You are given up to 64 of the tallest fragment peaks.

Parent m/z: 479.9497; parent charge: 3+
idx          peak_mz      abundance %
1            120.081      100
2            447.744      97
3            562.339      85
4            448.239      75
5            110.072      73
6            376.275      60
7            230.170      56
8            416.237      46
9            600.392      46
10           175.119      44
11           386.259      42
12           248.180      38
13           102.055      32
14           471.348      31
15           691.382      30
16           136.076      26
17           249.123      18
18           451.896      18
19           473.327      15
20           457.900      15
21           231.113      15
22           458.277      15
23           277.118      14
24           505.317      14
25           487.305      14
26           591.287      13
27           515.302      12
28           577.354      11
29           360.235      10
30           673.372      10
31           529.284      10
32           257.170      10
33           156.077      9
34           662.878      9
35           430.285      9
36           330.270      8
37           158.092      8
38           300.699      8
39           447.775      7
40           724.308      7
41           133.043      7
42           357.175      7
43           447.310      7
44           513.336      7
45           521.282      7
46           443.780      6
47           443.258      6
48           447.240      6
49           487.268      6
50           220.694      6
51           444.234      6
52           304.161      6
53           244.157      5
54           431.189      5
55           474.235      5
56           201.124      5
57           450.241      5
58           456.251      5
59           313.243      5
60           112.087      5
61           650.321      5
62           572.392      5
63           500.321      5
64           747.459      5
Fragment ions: y1 = 376.275; y2 = 505.317; y3 = 562.339; y4 = 691.382; y7²⁺ = 662.878; b2 = 471.348; b3 = 600.392; b3²⁺ = 300.699; b4 = 747.459; y2-H2O = 487.305; y2-H2O²⁺ = 244.157; y4-H2O = 673.372; a3 = 572.392; imm. E = 102.055; imm. F = 120.081; cleaved tag = 230.170
What it could be:
1) IK(+229.16)EFEGEK(+229.16)	secure
Modifications: a TMT 6/10/11-plex tag on K2 and a TMT 6/10/11-plex tag on K8
Chemical formula: C60[13C]8H110N12[15N]2O19
Mass error: -0.6 ppm
Matched intensity: 39%
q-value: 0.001
Protein: Uncharacterized protein (DQK91_05520, A0A6P1ZLS7)
Order not fixed by the main ion series: none

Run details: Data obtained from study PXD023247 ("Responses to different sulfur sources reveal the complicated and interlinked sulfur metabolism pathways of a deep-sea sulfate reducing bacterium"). The biological material was derived from Oceanidesulfovibrio marinus. Sample conditions: run type: fraction series; strain: CS1; material: cells. Protein digestion was performed with trypsin. Acquisition details: instrument Q Exactive Plus, fragmentation HCD.